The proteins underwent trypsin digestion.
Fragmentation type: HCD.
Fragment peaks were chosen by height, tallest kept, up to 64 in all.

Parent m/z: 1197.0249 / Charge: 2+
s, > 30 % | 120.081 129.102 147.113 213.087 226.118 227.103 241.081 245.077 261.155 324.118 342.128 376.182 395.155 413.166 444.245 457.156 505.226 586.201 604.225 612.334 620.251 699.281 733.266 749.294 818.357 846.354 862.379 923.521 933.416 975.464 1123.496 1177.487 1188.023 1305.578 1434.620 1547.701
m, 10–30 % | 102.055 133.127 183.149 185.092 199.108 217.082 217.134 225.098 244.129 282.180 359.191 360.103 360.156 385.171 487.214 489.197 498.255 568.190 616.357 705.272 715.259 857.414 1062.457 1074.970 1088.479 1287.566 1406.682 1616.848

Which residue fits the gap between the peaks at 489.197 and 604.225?
Measured gap 115.028 versus residue mass 115.027: a match to aspartate (D).

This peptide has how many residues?
Its length is 20 residues.

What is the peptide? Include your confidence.
FPDEDEILEKDEALEDEDNK (confident)

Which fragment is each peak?
Imm-E (102.055), Imm-F (120.081), y(1)-H2O+ (129.102), y(1)+ (147.113), int. PD-CO (185.092), int. PD (213.087), int. DE-CO (217.082), a(2)+ (217.134), y(2)-NH3+ (244.129), int. DE (245.077), y(2)+ (261.155), int. PDE-H2O (324.118), int. PDE (342.128), int. DED (360.103), b(3)+ (360.156), y(3)+ (376.182), int. PDED (457.156), y(4)-H2O+ (487.214), b(4)+ (489.197), y(4)+ (505.226), int. PDEDE (586.201), b(5)+ (604.225), y(5)+ (620.251), int. PDEDEI (699.281), a(6)+ (705.272), b(6)-H2O+ (715.259), b(6)+ (733.266), y(6)+ (749.294), a(7)+ (818.357), b(7)+ (846.354), y(7)+ (862.379), y(8)+ (933.416), y(9)+ (1062.457), y(18)++ (1074.970), b(9)+ (1088.479), y(19)++ (1123.496), y(10)+ (1177.487), p-H2O++ (1188.023), y(11)-H2O+ (1287.566), y(11)+ (1305.578), y(12)+ (1434.620), y(13)+ (1547.701)

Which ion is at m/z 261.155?
Ion: y(2)+. m/z: 261.155. Corresponds to the last 2 residues (NK), charge 1+.

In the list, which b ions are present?
b3, b4, b5, b6, b7 and b9.